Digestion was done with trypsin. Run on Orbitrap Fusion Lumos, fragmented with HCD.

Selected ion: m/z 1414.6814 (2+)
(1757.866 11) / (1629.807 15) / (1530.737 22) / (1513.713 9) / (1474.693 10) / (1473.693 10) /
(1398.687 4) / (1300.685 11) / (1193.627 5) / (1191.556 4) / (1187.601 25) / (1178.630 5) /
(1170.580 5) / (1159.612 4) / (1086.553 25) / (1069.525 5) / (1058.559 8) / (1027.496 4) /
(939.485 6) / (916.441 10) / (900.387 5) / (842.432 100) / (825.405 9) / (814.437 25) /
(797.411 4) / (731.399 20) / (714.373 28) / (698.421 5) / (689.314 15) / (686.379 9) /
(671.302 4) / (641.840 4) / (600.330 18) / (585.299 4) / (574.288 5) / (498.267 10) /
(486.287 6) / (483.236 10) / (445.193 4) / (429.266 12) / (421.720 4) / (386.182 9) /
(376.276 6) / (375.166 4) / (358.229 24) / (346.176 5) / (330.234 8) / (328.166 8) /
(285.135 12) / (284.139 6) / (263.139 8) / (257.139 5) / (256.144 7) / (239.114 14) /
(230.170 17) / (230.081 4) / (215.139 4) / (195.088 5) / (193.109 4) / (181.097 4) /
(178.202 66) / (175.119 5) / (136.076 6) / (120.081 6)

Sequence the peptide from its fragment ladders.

With m/z 1414.6814 and charge 2+, the precursor has a neutral mass of 2827.348 Da.

b ladder (N-terminus first), start = proton (1.007):
b1 358.229: +357.222 = Q with the terminal +229.16
b2 429.266: +71.037 = A
b3 486.287: +57.021 = G
b4 600.330: +114.043 = N
b5 714.373: +114.043 = N
b6 842.432: +128.059 = Q
b7 939.485: +97.053 = P
b8 1086.553: +147.068 = F
b9 1187.601: +101.048 = T
b10 1300.685: +113.084 = L/I
b12 1530.737: +230.052 = a gap consistent with D + D
b13 1629.807: +99.070 = V
b14 1757.866: +128.059 = Q
MH+ minus water minus the last b ion: 1052.48 = a gap of unknown composition

Putting the steps together: [TMT6plex]-QAGNNQPFTL<gap 230.052>VQ<gap 1052.48>. This is not a full sequence. L is written for L/I.

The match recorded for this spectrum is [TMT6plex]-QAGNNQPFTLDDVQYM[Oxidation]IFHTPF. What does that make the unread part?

- DD: calculated 230.054, observed 230.052
- YM[Oxidation]IFHTPF: calculated 1052.479, observed 1052.48
The peptide's calculated mass is 2827.348 Da.

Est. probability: 99%
Matched peaks: [(263.139, "y2 +PF"), (358.229, "b1 +[TMT6plex]-Q"), (429.266, "b2 +A"), (486.287, "b3 +G"), (600.330, "b4 +N"), (714.373, "b5 +N"), (842.432, "b6 +Q"), (939.485, "b7 +P"), (1086.553, "b8 +F"), (1187.601, "b9 +T"), (1300.685, "b10 +L"), (1530.737, "b12 +DD"), (1629.807, "b13 +V"), (1757.866, "b14 +Q"), (346.176, "y3-H2O"), (483.236, "y4-H2O"), (1191.556, "y20-H2O^2"), (825.405, "b6-NH3"), (1069.525, "b8-NH3"), (1170.580, "b9-NH3"), (1398.687, "b11-NH3"), (1513.713, "b12-NH3"), (330.234, "a1"), (686.379, "a5"), (814.437, "a6"), (1058.559, "a8"), (1159.612, "a9"), (215.139, "TL internal"), (239.114, "HT internal"), (257.139, "FH-CO internal"), (285.135, "FH internal"), (386.182, "FHT internal"), (445.193, "TLDD internal"), (574.288, "PFTLD internal"), (689.314, "PFTLDD internal"), (120.081, "Imm-F"), (136.076, "Imm-Y"), (230.170, "whole tag")]